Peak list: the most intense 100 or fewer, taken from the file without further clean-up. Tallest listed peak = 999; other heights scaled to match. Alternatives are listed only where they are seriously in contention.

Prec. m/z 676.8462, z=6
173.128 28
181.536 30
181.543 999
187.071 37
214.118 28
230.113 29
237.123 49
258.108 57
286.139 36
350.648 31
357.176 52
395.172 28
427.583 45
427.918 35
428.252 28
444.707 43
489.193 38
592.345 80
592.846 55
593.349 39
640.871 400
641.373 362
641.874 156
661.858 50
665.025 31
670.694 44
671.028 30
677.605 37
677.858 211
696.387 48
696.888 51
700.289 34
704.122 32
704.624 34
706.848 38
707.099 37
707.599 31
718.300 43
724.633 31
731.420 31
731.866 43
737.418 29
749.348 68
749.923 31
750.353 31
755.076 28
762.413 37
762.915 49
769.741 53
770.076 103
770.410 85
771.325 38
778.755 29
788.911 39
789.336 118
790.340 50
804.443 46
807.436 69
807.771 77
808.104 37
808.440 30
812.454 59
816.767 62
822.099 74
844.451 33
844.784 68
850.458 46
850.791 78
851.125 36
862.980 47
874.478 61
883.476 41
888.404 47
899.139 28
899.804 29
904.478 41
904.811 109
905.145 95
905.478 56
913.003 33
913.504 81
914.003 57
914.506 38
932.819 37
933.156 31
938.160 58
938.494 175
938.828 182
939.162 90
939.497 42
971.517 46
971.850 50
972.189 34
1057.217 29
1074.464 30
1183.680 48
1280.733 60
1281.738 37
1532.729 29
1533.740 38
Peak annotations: 737.418 y7, 874.478 y8 +H, 1183.680 y11 +PLV, 592.345 y11^2, 1280.733 y12 +P, 640.871 y12^2, 427.583 y12^3, 762.413 y14^2 +NE, 883.476 y16^2 +EL, 769.741 y21^3, 807.436 y22^3 +L, 904.478 y24^3 +YQ, 938.160 y25^3 +T, 489.193 b6, 718.300 b8 +TQ, 789.336 b9 +A, 888.404 b10 +V, 1074.464 b12 +AD, 696.387 y13-18^2, 700.289 b8-18, 771.325 b9-18, 1533.740 b30-17^2, 230.113 int. SAA, 258.108 int. AAD, 286.139 int. VAD, 357.176 int. ELN, 427.918 y12^3+i, 428.252 y12^3+2i, 592.846 y11^2+i, 593.349 y11^2+2i, 641.373 y12^2+i, 641.874 y12^2+2i, 696.888 y13-18^2+i, 762.915 y14^2+i, 770.076 y21^3+i, 770.410 y21^3+2i, 790.340 b9+i, 807.771 y22^3+i, 808.104 y22^3+2i, 808.440 y22^3+3i, 904.811 y24^3+i, 905.145 y24^3+2i, 905.478 y24^3+3i, 938.494 y25^3+i, 938.828 y25^3+2i, 939.162 y25^3+3i, 1281.738 y12+i
Top candidate: SGSAADTQAVADAVTYQLGFHSIELNEPPLVHTAASLFK (confidence 0.99)
Modifications: none | Monoisotopic mass: 4055.0276 Da | Precursor mass error: +1.5 ppm | Matched intensity: 52% | Precursor neutral mass: 4055.034 Da | Residues the ladder does not order: S1-D6, T7-Q8, A11-D12, A13-V14, Y16-Q17, G19-I23, E24-L25, N26-E27, P29-V31, T33-K39

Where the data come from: The analysed material came from Homo sapiens. Sample conditions: strain: HCT116; material: cells; genotype: RPN11 biotin-TEV tagged knock-in; treatment: in situ SDA UV crosslinking. For digestion, trypsin was used. Note that the instrument was Orbitrap Eclipse.